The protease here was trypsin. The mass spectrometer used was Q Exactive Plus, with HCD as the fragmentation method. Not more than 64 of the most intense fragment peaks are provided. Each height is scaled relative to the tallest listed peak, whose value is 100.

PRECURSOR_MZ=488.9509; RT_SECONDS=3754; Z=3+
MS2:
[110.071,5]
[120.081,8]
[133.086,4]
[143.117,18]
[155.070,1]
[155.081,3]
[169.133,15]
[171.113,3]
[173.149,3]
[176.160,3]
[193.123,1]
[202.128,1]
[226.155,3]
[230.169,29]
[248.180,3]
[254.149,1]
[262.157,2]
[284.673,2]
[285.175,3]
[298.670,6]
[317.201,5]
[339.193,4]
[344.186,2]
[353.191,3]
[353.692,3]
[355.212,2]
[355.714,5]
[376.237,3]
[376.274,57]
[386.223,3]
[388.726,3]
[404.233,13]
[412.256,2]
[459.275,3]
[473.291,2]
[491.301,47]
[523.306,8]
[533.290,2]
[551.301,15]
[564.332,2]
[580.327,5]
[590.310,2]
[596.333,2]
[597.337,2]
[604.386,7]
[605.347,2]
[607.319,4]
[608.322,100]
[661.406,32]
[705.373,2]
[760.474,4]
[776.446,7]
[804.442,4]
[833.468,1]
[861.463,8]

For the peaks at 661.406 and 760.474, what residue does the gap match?
The gap is 99.068, which matches valine (V), residue mass 99.068.

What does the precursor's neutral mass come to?
1463.831 Da, the result of (m/z minus 1.00728) times 3.

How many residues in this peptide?
Its length is 10 residues.

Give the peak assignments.
376.274 → y1 +K(tmt)
491.301 → y2 +D
604.386 → y3 +L
661.406 → y4 +G
760.474 → y5 +V
317.201 → b1 +(tmt)-S
404.233 → b2 +S
551.301 → b3 +F
608.322 → b4 +G
705.373 → b5 +P
804.442 → b6 +V
861.463 → b7 +G
473.291 → y2-H2O
386.223 → b2-H2O
533.290 → b3-H2O
590.310 → b4-H2O
376.237 → a2
523.306 → a3
580.327 → a4
776.446 → a6
833.468 → a7
143.117 → internal GL-CO
155.081 → internal GP
171.113 → internal GL
254.149 → internal GPV
120.081 → F immonium
230.169 → tag ion

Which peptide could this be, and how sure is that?
1. (tmt)-SSFGPVGLDK(tmt): near certain, 99%

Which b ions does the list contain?
b1, b2, b3, b4, b5, b6 and b7.

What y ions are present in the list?
y1, y2, y3, y4 and y5.

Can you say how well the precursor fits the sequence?
Error -5.5 ppm vs. calculated m/z 488.9536.

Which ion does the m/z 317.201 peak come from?
m/z 317.201 is labelled b1, which refers to the first residue (S), charge 1+.